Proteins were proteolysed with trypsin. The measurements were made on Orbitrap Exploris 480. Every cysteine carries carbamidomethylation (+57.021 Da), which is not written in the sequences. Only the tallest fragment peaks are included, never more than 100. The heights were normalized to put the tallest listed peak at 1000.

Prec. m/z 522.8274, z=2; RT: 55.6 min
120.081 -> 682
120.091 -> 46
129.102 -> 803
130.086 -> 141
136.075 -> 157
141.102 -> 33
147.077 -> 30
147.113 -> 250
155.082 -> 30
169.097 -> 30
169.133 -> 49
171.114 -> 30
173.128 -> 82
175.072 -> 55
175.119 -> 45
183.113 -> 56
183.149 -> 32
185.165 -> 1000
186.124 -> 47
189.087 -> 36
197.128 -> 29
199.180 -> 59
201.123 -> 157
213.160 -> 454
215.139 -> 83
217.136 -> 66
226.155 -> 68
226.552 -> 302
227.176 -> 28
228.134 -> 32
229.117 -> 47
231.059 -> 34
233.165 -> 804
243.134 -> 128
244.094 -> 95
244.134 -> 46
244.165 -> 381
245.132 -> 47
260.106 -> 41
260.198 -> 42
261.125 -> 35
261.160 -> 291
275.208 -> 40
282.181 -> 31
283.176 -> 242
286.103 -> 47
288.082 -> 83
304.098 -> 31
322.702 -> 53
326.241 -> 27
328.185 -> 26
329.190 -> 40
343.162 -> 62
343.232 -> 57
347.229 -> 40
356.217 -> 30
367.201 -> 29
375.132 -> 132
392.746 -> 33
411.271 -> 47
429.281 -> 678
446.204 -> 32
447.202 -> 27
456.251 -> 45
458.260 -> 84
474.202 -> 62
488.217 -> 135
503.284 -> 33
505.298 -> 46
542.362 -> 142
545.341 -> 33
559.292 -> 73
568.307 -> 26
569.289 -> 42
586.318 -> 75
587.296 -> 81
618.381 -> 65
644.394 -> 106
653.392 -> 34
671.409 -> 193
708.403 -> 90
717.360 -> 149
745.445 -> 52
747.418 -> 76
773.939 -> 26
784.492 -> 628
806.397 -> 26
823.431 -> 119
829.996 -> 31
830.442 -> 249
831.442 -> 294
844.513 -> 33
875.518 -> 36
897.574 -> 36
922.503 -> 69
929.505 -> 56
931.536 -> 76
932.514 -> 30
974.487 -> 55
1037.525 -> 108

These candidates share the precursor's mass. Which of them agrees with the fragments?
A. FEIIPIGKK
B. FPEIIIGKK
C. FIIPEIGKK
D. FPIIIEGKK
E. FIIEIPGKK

E, namely FIIEIPGKK. Matched fragment ions of the b and y series: 5 for A, 4 for B, 7 for C, 4 for D and 10 for E.

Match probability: 0.99
Annotated peaks: [(120.081, "immonium F"), (129.102, "y1-H2O"), (130.086, "y1-NH3"), (147.113, "y1"), (233.165, "a2"), (261.160, "b2"), (275.208, "y2"), (283.176, "int PGK"), (356.217, "int IIE"), (392.746, "y7++"), (411.271, "y4-H2O"), (429.281, "y4"), (503.284, "b4"), (542.362, "y5"), (653.392, "y6-H2O"), (671.409, "y6"), (784.492, "y7"), (897.574, "y8")]